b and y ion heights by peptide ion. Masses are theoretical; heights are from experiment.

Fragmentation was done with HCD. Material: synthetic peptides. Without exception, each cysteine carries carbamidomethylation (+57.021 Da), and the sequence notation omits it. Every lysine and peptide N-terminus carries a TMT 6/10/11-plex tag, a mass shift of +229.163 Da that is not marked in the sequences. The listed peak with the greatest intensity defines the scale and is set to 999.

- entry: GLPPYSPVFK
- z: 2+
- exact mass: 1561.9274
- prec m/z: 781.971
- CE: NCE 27
Peak m/z   height     label
287.192    100        b1
376.276    110        y1
400.276    999        b2
497.328    60         b3
523.344    80         y2
533.810    20         y7^2
582.337    839        y8^2
638.879    20         y9^2
719.465    210        y4
757.445    60         b5
806.497    100        y5
844.477    100        b6
969.561    30         y6
1040.598   40         b8
1066.613   110        y7
1163.666   629        y8
1187.666   30         b9
1276.750   20         y9

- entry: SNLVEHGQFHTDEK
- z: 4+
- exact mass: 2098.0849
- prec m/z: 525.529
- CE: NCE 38
Peak m/z   height     label
317.202    50         b1
361.200    10         y4^2
376.276    370        y1
429.730    110        y5^2
431.245    799        b2
443.225    90         y9^3
455.253    110        b6^2
460.240    30         b10^3
483.764    140        b7^2
503.264    30         y6^2
505.318    430        y2
532.265    30         b12^3
544.329    999        b3
547.793    360        b8^2
595.804    240        y8^2
620.345    380        y3
621.327    250        b9^2
643.398    310        b4
664.333    200        y9^2
689.857    20         b10^2
721.393    400        y4
728.855    60         y10^2
772.440    290        b5
778.389    20         y11^2
858.452    90         y5
1005.520   50         y6
1190.600   20         y8

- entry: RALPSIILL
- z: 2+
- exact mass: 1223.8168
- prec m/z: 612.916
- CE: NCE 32
Peak m/z   height     label
132.102    20         y1
245.186    170        y2
377.742    50         b5^2
434.284    360        b6^2
490.826    999        b7^2
547.368    539        b8^2
570.393    30         b3
754.477    30         b5
839.560    50         y8
867.561    180        b6
980.645    190        b7
1093.729   20         b8

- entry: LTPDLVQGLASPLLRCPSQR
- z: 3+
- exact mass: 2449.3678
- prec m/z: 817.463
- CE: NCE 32
Peak m/z   height     label
175.119    639        y1
303.178    60         y2
343.254    929        b1
402.201    30         y6^2
444.302    999        b2
487.262    220        y4
563.811    150        y9^2
607.327    50         y10^2
642.846    60         y11^2
647.293    160        y5
656.382    769        b4
699.388    30         y12^2
727.898    120        y13^2
769.466    599        b5
791.928    200        y14^2
841.462    90         y15^2
868.534    420        b6
898.004    939        y16^2
902.548    90         b15^2
955.517    50         y17^2
982.564    60         b16^2
996.593    70         b7
1004.044   919        y18^2
1053.614   160        b8
1054.568   559        y19^2
1074.606   50         b18^2
1126.615   70         y9
1138.635   240        b19^2
1324.767   30         b11

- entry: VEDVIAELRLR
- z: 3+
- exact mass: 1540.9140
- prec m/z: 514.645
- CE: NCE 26
Peak m/z   height     label
175.119    250        y1
279.198    629        y4^2
288.203    30         y2
379.238    80         y6^2
435.780    50         y7^2
458.281    50         b2
485.314    999        y8^2
542.827    50         y9^2
557.388    40         y4
573.308    659        b3
607.349    80         y10^2
627.866    170        b9^2
672.377    450        b4
684.408    350        b10^2
686.431    60         y5
757.468    90         y6
785.461    150        b5
856.498    50         b6
985.540    300        b7

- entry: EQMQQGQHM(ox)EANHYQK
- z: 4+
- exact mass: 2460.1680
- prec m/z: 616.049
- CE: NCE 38
Peak m/z   height     label
334.202    70         y3^2
359.213    90         b1
376.276    500        y1
402.732    160        y4^2
459.753    40         y5^2
468.229    30         y9^3
487.271    350        b2
495.272    70         y6^2
504.334    999        y2
559.793    90         y7^2
598.788    120        b8^2
598.933    90         b13^3
618.312    210        b3
633.311    50         y8^2
667.398    589        y3
672.305    60         b9^2
701.840    60         y9^2
736.827    100        b10^2
746.370    160        b4
772.345    130        b11^2
794.380    20         y11^2
804.457    50         y4
829.367    300        b12^2
874.429    70         b5
897.896    30         b13^2
918.500    30         y5
931.451    40         b6
989.537    40         y6
1059.509   70         b7

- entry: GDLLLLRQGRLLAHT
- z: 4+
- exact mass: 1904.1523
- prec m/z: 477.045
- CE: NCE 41
Peak m/z   height     label
120.066    320        y1
257.124    80         y2
287.192    40         b1
328.162    20         y3
402.219    999        b2
451.284    589        b10^3
488.979    240        b11^3
505.832    60         b7^2
515.303    749        b3
526.673    559        b12^3
550.352    380        b13^3
569.861    20         b8^2
596.039    60         b14^3
598.372    50         b9^2
628.387    400        b4
639.394    40         y11^2
676.422    10         b10^2
695.936    30         y12^2
732.964    100        b11^2
741.471    140        b5
789.506    80         b12^2
825.025    50         b13^2
854.555    30         b6
893.554    10         b14^2
895.511    20         y8

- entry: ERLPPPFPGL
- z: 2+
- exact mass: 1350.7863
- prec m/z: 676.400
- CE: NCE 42
Peak m/z   height     label
132.102    10         y1
189.123    50         y2
286.176    599        y3
359.213    50         b1
411.755    999        b5^2
433.245    20         y4
460.282    679        b6^2
497.298    10         y9^2
515.314    250        b2
530.297    10         y5
533.816    130        b7^2
582.342    20         b8^2
610.853    30         b9^2
627.350    120        y6
628.398    100        b3
724.403    60         y7
725.451    30         b4
822.503    10         b5
919.556    30         b6
1066.625   120        b7

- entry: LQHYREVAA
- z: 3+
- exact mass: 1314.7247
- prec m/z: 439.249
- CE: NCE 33
Peak m/z   height     label
161.092    180        y2
304.690    110        b3^2
343.254    190        b1
386.221    160        b4^2
423.217    60         y7^2
464.272    170        b5^2
471.313    460        b2
528.793    999        b6^2
545.304    110        y5
578.327    769        b7^2
608.372    80         b3
613.846    340        b8^2
708.367    280        y6
771.435    20         b4
845.426    40         y7

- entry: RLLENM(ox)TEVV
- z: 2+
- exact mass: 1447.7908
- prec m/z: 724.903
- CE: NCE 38
Peak m/z   height     label
118.086    88         y1
217.155    228        y2
386.271    105        b1
428.266    245        b5^2
499.355    35         b2
501.784    228        b6^2
552.308    263        b7^2
612.439    35         b3
616.829    999        b8^2
666.363    175        b9^2
741.482    105        b4
855.525    140        b5
1002.560   35         b6
1103.608   18         b7
1232.651   70         b8

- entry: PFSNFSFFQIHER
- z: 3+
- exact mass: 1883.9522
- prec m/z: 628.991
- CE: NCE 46
Peak m/z   height     label
175.119    589        y1
221.114    60         y3^2
304.162    180        y2
327.223    50         b1
441.220    330        y3
474.291    539        b2
554.305    270        y4
561.323    440        b3
675.366    999        b4
682.363    190        y5
822.435    190        b5
829.432    180        y6
909.467    130        b6
976.500    70         y7
1063.532   60         y8

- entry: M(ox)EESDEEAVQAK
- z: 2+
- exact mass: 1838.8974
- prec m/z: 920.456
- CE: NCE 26
Peak m/z   height     label
376.276    569        y1
377.206    250        b1
447.313    619        y2
506.248    230        b2
575.371    769        y3
635.291    300        b3
674.440    230        y4
722.323    80         b4
745.477    480        y5
837.350    749        b5
874.520    270        y6
966.392    220        b6
1003.562   999        y7
1095.435   270        b7
1118.589   120        y8
1166.472   240        b8
1205.621   390        y9
1265.541   390        b9
1334.664   240        y10
1393.599   280        b10
1463.706   230        y11
1464.636   310        b11